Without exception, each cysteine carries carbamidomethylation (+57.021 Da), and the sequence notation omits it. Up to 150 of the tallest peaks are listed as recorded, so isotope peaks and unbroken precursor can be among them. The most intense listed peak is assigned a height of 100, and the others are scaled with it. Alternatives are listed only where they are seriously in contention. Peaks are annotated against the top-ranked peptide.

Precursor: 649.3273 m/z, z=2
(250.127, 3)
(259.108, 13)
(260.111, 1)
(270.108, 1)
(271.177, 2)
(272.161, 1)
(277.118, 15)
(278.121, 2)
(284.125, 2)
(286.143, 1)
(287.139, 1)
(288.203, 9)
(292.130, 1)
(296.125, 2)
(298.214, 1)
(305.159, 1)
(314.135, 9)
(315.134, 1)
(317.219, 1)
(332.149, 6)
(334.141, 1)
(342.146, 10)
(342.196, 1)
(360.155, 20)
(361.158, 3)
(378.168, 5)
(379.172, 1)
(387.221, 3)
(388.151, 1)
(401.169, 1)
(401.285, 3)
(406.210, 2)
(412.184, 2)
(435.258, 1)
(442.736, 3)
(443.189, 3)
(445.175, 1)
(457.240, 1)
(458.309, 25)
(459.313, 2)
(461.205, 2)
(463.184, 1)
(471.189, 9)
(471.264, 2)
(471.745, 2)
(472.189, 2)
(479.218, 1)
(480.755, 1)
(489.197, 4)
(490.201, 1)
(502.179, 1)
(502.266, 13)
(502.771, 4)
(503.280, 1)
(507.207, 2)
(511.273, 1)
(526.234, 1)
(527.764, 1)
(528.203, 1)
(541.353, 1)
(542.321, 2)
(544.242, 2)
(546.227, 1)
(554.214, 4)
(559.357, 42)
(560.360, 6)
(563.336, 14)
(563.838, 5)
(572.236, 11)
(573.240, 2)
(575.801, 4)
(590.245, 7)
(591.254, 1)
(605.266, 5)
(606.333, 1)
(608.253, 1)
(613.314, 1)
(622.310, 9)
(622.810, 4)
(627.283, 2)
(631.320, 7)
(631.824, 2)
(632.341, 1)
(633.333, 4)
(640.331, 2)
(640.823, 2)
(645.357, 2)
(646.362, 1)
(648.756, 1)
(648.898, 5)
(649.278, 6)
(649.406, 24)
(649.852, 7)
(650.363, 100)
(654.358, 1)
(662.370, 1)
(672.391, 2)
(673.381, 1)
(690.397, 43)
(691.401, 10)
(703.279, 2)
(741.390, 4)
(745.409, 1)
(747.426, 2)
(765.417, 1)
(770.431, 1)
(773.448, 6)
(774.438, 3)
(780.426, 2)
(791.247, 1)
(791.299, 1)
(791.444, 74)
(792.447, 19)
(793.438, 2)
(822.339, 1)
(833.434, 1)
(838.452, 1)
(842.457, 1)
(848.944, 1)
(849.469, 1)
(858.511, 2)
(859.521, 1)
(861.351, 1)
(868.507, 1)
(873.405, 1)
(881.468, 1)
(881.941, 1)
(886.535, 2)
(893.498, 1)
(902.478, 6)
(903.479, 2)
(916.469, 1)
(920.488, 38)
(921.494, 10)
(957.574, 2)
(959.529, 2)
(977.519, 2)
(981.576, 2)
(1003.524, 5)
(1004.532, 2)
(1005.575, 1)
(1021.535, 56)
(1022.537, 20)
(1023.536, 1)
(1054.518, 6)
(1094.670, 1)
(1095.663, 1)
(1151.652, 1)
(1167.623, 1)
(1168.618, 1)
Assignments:
259.108 → b2-H2O
260.111 → b2-H2O 13C
271.177 → y2-NH3
272.161 → internal TGL
277.118 → b2
278.121 → b2 13C
288.203 → y2
334.141 → internal TMT
360.155 → b3-H2O
361.158 → b3-H2O 13C
378.168 → b3
379.172 → b3 13C
387.221 → y7-H2O++
401.285 → y3
458.309 → y4
459.313 → y4 13C
463.184 → internal TETM
479.218 → a4
489.197 → b4-H2O
490.201 → b4-H2O 13C
502.266 → y9-H2O++
502.771 → y9-H2O++ 13C
507.207 → b4
511.273 → y9++
559.357 → y5
560.360 → y5 13C
575.801 → y10-H2O++
590.245 → b5-H2O
608.253 → b5
672.391 → y6-H2O
690.397 → y6
691.401 → y6 13C
791.444 → y7
792.447 → y7 13C
822.339 → b7-H2O
902.478 → y8-H2O
903.479 → y8-H2O 13C
920.488 → y8
921.494 → y8 13C
1003.524 → y9-H2O
1004.532 → y9-H2O 13C
1021.535 → y9
1022.537 → y9 13C
1023.536 → y9 13C2
Plausible peptides:
1. EFTETMTGLLR, probability 99%
Calculated monoisotopic mass: 1296.6384 Da; Error: +1.3 ppm; Backbone bonds with an ion: 8 of 10; Source protein: Organic solvent ABC transporter (MXAN_3745, Q1D5Z6); Position in protein: 75-85; Organism: Myxococcus xanthus; Precursor neutral mass: 1296.640 Da; Order not shown by the fragments: E1-F2, L10-R11

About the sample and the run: The biological source of the sample is Myxococcus xanthus DK 1622. Proteolysis: trypsin. Acquired on Orbitrap Exploris 480 with HCD.